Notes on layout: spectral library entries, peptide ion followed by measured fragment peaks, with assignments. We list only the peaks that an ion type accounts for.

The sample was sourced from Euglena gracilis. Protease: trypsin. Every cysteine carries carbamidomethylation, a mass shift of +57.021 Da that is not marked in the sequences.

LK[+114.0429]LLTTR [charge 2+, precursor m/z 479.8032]
490.2890|391 "y4"
603.3592|9999 "y5"
845.5067|1522 "y6"
How sure: strong, 95%